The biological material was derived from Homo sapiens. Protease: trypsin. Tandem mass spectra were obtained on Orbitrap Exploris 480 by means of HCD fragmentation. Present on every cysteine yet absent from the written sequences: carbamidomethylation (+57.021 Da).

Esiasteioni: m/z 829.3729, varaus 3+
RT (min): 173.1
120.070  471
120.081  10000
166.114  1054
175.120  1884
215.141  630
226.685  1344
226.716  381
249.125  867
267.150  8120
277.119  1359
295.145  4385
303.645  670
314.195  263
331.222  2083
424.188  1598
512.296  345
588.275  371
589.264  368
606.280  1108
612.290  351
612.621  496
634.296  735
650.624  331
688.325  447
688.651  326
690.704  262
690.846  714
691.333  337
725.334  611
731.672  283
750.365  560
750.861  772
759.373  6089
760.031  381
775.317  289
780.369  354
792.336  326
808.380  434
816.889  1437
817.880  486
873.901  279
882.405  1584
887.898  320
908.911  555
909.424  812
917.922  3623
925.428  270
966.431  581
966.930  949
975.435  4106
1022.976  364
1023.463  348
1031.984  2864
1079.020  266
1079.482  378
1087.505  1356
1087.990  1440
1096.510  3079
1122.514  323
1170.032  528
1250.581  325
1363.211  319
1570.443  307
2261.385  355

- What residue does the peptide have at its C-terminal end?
  R (arginine).

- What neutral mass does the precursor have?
  The neutral mass is 2485.097 Da, from (m/z − 1.00728) × 3.

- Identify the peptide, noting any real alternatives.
  FFELDAMDHLQSFIADCDRR
Match probability: 90%

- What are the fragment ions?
  175.120 is y1 +R | 331.222 is y2 +R | 166.114 is y2++ | 606.280 is y4 +CD | 303.645 is y4++ | 792.336 is y6 +AD | 634.296 is y10++ | 690.846 is y11++ +L | 759.373 is y12++ +H | 816.889 is y13++ +D | 882.405 is y14++ +M | 917.922 is y15++ +A | 975.435 is y16++ +D | 1031.984 is y17++ +L | 688.325 is y17+++ | 1096.510 is y18++ +E | 1170.032 is y19++ +F | 295.145 is b2 +FF | 424.188 is b3 +E | 314.195 is y2-NH3 | 588.275 is y4-H2O | 775.317 is y6-NH3 | 1122.514 is y9-NH3 | 1250.581 is y10-NH3 | 750.365 is y12-H2O++ | 750.861 is y12-NH3++ | 808.380 is y13-NH3++ | 873.901 is y14-NH3++ | 908.911 is y15-H2O++ | 909.424 is y15-NH3++ | 966.431 is y16-H2O++ | 966.930 is y16-NH3++ | 1022.976 is y17-H2O++ | 1023.463 is y17-NH3++ | 1087.505 is y18-H2O++ | 1087.990 is y18-NH3++ | 267.150 is a2 | 249.125 is internal-FE-CO | 277.119 is internal-FE | 120.081 is Imm-F